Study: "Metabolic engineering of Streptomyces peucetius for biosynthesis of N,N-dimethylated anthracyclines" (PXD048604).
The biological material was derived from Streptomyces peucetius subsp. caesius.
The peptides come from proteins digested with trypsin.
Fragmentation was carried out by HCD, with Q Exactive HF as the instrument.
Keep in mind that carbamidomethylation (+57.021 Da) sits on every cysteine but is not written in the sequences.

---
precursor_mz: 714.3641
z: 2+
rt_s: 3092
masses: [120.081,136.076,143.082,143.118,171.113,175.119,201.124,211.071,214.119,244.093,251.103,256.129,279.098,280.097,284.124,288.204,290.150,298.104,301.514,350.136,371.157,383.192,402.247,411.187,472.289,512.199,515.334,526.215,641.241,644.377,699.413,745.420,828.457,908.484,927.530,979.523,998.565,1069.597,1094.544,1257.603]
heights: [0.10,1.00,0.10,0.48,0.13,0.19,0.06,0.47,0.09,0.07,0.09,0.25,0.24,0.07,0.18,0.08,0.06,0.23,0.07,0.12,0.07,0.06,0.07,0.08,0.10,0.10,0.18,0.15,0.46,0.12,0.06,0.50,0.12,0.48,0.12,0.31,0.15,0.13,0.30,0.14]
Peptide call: GIYDAYTELNLR (prob. 99%)
PTMs: none
Calculated monoisotopic mass: 1426.7092 Da
Precursor error: +3.1 ppm
Bond coverage: 10 of 11
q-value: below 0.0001
Source protein: Fumarate hydratase class I (OGH68_23660, A0ABY6IAZ1)
Protein positions: 132-143
Neutral mass: 1426.714 Da
Order taken from the database: G1-I2
Annotated peaks: 136.076 [Y immonium]; 143.118 [a2]; 171.113 [b2]; 175.119 [y1]; 251.103 [YD-CO internal]; 279.098 [YD internal]; 288.204 [y2]; 350.136 [YDA internal]; 402.247 [y3]; 515.334 [y4]; 644.377 [y5]; 745.420 [y6]; 908.484 [y7]; 979.523 [y8]; 1094.544 [y9]; 1257.603 [y10]